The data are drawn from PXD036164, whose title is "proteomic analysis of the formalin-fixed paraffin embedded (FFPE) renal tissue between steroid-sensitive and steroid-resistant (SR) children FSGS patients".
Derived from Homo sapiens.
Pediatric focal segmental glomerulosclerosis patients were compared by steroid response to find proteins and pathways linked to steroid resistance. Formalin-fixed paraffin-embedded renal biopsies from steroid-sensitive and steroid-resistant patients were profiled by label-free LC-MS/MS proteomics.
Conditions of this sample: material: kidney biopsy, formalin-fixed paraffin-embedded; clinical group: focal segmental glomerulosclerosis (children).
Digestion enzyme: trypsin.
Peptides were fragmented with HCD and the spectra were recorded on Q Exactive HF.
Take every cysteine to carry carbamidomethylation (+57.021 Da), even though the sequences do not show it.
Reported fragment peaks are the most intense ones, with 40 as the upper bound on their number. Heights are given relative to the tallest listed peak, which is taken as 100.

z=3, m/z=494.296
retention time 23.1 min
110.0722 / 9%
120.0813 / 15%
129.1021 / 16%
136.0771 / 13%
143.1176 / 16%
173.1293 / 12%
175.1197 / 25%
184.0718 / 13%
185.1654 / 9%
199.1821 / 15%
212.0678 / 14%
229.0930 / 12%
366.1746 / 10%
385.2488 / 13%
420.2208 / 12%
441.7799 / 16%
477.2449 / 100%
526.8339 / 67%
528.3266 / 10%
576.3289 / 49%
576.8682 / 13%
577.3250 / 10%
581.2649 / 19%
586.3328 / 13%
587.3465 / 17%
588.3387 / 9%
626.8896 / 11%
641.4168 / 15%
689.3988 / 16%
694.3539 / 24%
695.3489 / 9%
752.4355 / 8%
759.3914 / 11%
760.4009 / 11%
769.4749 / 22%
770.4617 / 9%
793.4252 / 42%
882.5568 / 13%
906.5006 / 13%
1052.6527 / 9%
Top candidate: NNTVGLIQLNRPK(+14.02)
Certainty: tentative
Also possible: NNTVGLIQLNR(+14.02)PK (tentative)
Source protein: Enoyl-CoA hydratase, mitochondrial (ECHS1, P30084) | Location: 44-56 | Species: Homo sapiens | Precursor neutral mass: 1479.866 Da
Matched peaks for the leading candidate:
110.0722 / 9% <n/a>
120.0813 / 15% <n/a>
129.1021 / 16% <n/a>
136.0771 / 13% <n/a>
143.1176 / 16% <y_1-H2O>
173.1293 / 12% <n/a>
175.1197 / 25% <n/a>
184.0718 / 13% <n/a>
185.1654 / 9% <n/a>
199.1821 / 15% <n/a>
212.0678 / 14% <b_2-NH3>
229.0930 / 12% <b_2>
366.1746 / 10% <n/a>
385.2488 / 13% <n/a>
420.2208 / 12% <n/a>
441.7799 / 16% <y_7²⁺>
477.2449 / 100% <n/a>
526.8339 / 67% <y_9²⁺>
528.3266 / 10% <y_4>
576.3289 / 49% <n/a>
576.8682 / 13% <n/a>
577.3250 / 10% <n/a>
581.2649 / 19% <n/a>
586.3328 / 13% <n/a>
587.3465 / 17% <n/a>
588.3387 / 9% <n/a>
626.8896 / 11% <y_11²⁺>
641.4168 / 15% <y_5>
689.3988 / 16% <n/a>
694.3539 / 24% <n/a>
695.3489 / 9% <n/a>
752.4355 / 8% <y_6-NH3>
759.3914 / 11% <n/a>
760.4009 / 11% <n/a>
769.4749 / 22% <y_6>
770.4617 / 9% <n/a>
793.4252 / 42% <n/a>
882.5568 / 13% <y_7>
906.5006 / 13% <n/a>
1052.6527 / 9% <y_9>